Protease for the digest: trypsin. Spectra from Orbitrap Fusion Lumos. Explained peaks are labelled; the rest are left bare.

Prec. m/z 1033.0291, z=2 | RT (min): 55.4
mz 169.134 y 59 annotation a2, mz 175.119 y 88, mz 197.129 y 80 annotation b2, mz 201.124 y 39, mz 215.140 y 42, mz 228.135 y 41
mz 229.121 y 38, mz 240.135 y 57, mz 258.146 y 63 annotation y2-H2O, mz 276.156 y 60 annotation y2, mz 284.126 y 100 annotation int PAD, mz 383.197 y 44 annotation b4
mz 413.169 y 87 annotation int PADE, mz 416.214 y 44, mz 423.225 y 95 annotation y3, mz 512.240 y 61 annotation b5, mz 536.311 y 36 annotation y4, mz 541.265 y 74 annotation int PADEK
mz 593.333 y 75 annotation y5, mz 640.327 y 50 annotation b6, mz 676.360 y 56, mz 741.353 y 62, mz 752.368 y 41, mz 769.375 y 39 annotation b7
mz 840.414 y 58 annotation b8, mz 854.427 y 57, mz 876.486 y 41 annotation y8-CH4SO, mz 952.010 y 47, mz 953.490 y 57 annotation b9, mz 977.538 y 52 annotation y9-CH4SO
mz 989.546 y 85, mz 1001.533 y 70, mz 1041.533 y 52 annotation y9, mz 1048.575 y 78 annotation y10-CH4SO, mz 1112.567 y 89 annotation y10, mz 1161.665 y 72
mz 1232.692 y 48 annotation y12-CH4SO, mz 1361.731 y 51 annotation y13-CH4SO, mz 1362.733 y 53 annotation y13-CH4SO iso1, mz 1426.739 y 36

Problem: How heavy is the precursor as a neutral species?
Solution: 2064.044 Da, calculated as (m/z − 1.00728) × 2.

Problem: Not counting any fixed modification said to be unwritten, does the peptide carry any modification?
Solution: Yes. Mods: oxidation on M14.

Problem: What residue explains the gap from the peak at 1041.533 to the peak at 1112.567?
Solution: They sit 71.034 apart, and that matches alanine (A) (residue mass 71.037).

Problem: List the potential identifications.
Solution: VPADEKEALATSLM(+15.99)GIFEK (prob. 99%)

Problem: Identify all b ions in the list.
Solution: b2, b4, b5, b6, b7, b8 and b9.